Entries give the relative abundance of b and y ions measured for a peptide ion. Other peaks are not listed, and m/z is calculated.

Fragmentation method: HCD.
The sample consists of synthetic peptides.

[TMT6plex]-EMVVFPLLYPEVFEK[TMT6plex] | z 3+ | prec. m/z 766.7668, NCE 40
  (359.213 12) "b1"
  (376.276 35) "y1"
  (490.253 31) "b2"
  (505.318 28) "y2"
  (589.322 61) "b3"
  (652.387 43) "y3"
  (688.390 100) "b4"
  (751.455 23) "y4"
  (835.459 98) "b5"
  (880.498 12) "y5"
  (932.511 5) "b6"
  (977.551 34) "y6"
  (1045.595 21) "b7"
  (1140.614 5) "y7"
  (1158.679 3) "b8"

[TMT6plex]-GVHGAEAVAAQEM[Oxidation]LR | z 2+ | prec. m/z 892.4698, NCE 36
  (175.119 48) "y1"
  (287.192 55) "b1"
  (288.203 19) "y2"
  (386.260 100) "b2"
  (426.232 36) "b7^2"
  (475.766 22) "b8^2"
  (511.285 37) "b9^2"
  (523.319 63) "b3"
  (546.804 9) "b10^2"
  (580.340 28) "b4"
  (610.833 13) "b11^2"
  (651.378 23) "b5"
  (675.354 10) "b12^2"
  (699.843 8) "y13^2"
  (780.420 37) "b6"
  (851.457 62) "b7"
  (933.482 7) "y8"
  (950.526 35) "b8"
  (1021.563 31) "b9"
  (1092.600 21) "b10"
  (1220.658 9) "b11"

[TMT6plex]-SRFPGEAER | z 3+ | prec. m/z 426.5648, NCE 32
  (175.119 68) "y1"
  (237.155 63) "b2^2"
  (304.162 5) "y2"
  (310.690 7) "b3^2"
  (317.202 6) "b1"
  (329.661 36) "y6^2"
  (375.199 37) "y3"
  (387.727 8) "b5^2"
  (403.196 2) "y7^2"
  (452.248 59) "b6^2"
  (473.303 4) "b2"
  (481.246 3) "y8^2"
  (487.766 38) "b7^2"
  (504.241 23) "y4"
  (552.288 77) "b8^2"
  (658.315 100) "y6"
  (805.384 18) "y7"
  (903.489 4) "b6"
  (974.526 2) "b7"

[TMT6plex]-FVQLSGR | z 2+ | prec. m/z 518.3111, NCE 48
  (175.119 67) "y1"
  (232.140 17) "y2"
  (319.172 22) "y3"
  (377.239 100) "b1"
  (432.257 12) "y4"
  (476.307 67) "b2"
  (560.315 6) "y5"
  (604.366 42) "b3"
  (659.383 8) "y6"
  (717.450 3) "b4"

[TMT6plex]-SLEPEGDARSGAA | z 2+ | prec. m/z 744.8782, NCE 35
  (161.092 3) "y2"
  (218.114 1) "y3"
  (305.146 2) "y4"
  (317.202 23) "b1"
  (430.286 19) "b2"
  (461.247 9) "y5"
  (465.717 1) "y10^2"
  (532.284 100) "y6"
  (559.329 72) "b3"
  (592.809 14) "b9^2"
  (636.325 3) "b10^2"
  (647.311 3) "y7"
  (656.382 2) "b4"
  (664.836 3) "b11^2"
  (700.354 7) "b12^2"
  (704.332 16) "y8"
  (785.424 16) "b5"
  (833.375 2) "y9"
  (842.446 4) "b6"
  (930.428 57) "y10"
  (957.473 59) "b7"
  (1028.510 6) "b8"
  (1059.470 11) "y11"
  (1172.554 11) "y12"

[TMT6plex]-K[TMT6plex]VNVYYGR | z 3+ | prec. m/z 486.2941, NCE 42
  (175.119 100) "y1"
  (232.140 12) "y2"
  (294.218 22) "b1^2"
  (343.752 12) "b2^2"
  (395.204 13) "y3"
  (400.773 94) "b3^2"
  (450.308 43) "b4^2"
  (531.839 16) "b5^2"
  (558.267 18) "y4"
  (587.428 4) "b1"
  (641.882 4) "b7^2"
  (657.336 11) "y5"
  (771.378 13) "y6"
  (800.539 6) "b3"
  (870.447 14) "y7"

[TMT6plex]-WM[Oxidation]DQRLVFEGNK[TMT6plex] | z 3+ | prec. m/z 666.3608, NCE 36
  (376.276 7) "y1"
  (416.250 8) "b1"
  (481.739 2) "b5^2"
  (490.319 3) "y2"
  (547.340 19) "y3"
  (563.285 2) "b2"
  (596.356 1) "y8^2"
  (660.385 100) "y9^2"
  (676.383 11) "y4"
  (678.312 15) "b3"
  (717.899 3) "y10^2"
  (725.871 1) "b9^2"
  (823.451 18) "y5"
  (922.520 11) "y6"
  (1035.604 7) "y7"

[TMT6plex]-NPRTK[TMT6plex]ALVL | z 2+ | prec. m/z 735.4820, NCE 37
  (132.102 2) "y1"
  (231.170 6) "y2"
  (344.213 56) "b1"
  (344.254 2) "y3"
  (528.340 11) "b5^2"
  (563.858 55) "b6^2"
  (597.367 6) "b3"
  (620.401 100) "b7^2"
  (669.935 67) "b8^2"
  (698.415 4) "b4"
  (772.549 5) "y5"
  (873.597 8) "y6"
  (1126.751 14) "y8"
  (1239.794 2) "b7"

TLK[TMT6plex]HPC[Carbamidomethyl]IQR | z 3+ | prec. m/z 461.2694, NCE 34
  (175.119 30) "y1"
  (215.139 5) "b2"
  (286.702 2) "b3^2"
  (303.178 4) "y2"
  (337.176 42) "y5^2"
  (355.232 6) "b4^2"
  (403.758 1) "b5^2"
  (405.706 5) "y6^2"
  (416.262 15) "y3"
  (483.773 5) "b6^2"
  (540.315 1) "b7^2"
  (572.397 42) "b3"
  (576.292 39) "y4"
  (584.335 8) "y7^2"
  (673.345 100) "y5"
  (709.456 11) "b4"
  (810.404 9) "y6"

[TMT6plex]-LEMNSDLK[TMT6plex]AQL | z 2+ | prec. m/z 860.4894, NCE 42
  (132.102 1) "y1"
  (260.160 1) "y2"
  (343.254 69) "b1"
  (472.297 100) "b2"
  (559.324 3) "y8^2"
  (603.337 25) "b3"
  (688.456 26) "y4"
  (695.394 20) "b8^2"
  (717.380 27) "b4"
  (730.913 8) "b9^2"
  (794.942 4) "b10^2"
  (801.540 23) "y5"
  (804.412 13) "b5"
  (916.567 3) "y6"
  (919.439 87) "b6"
  (1003.599 4) "y7"
  (1032.523 17) "b7"
  (1117.641 5) "y8"
  (1248.682 4) "y9"
  (1377.724 3) "y10"

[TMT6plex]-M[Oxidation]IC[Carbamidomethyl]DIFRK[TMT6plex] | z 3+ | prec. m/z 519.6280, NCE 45
  (266.692 4) "y2^2"
  (340.226 6) "y3^2"
  (376.276 64) "y1"
  (377.206 11) "b1"
  (396.768 100) "y4^2"
  (454.282 9) "y5^2"
  (490.290 6) "b2"
  (532.377 2) "y2"
  (534.297 8) "y6^2"
  (590.839 14) "y7^2"
  (679.445 2) "y3"
  (765.347 6) "b4"
  (792.529 4) "y4"
  (878.431 2) "b5"
  (907.556 2) "y5"
  (1067.587 6) "y6"

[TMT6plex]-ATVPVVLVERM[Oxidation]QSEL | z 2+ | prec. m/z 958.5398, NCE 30
  (301.207 28) "b1"
  (402.255 53) "b2"
  (501.323 100) "b3"
  (598.376 1) "b4"
  (647.408 9) "b10^2"
  (697.445 13) "b5"
  (720.926 2) "b11^2"
  (779.372 4) "y6"
  (784.955 2) "b12^2"
  (796.513 13) "b6"
  (828.471 2) "b13^2"
  (892.993 13) "b14^2"
  (908.414 2) "y7"
  (909.597 12) "b7"
  (1007.483 3) "y8"
  (1008.665 7) "b8"
  (1120.567 5) "y9"
  (1137.708 7) "b9"
  (1219.635 3) "y10"
  (1415.756 30) "y12"
  (1514.825 2) "y13"
  (1615.872 4) "y14"

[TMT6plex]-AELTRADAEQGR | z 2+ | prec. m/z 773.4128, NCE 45
  (175.119 69) "y1"
  (232.140 12) "y2"
  (301.207 31) "b1"
  (360.199 48) "y3"
  (430.250 71) "b2"
  (493.777 32) "b7^2"
  (543.334 35) "b3"
  (560.279 100) "y5"
  (593.817 11) "b9^2"
  (644.382 23) "b4"
  (675.306 11) "y6"
  (686.357 8) "b11^2"
  (746.343 16) "y7"
  (986.547 18) "b7"

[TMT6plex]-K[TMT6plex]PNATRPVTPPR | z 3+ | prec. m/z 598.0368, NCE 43
  (175.119 70) "y1"
  (272.172 14) "y2"
  (294.218 31) "b1^2"
  (369.224 50) "y3"
  (399.766 20) "b3^2"
  (411.751 4) "y7^2"
  (435.284 12) "b4^2"
  (470.272 16) "y4"
  (485.808 17) "b5^2"
  (563.858 30) "b6^2"
  (587.428 57) "b1"
  (603.341 34) "y11^2"
  (661.919 5) "b8^2"
  (666.393 100) "y6"
  (712.443 17) "b9^2"
  (869.561 5) "b4"
  (970.609 5) "b5"
  (1205.675 8) "y11"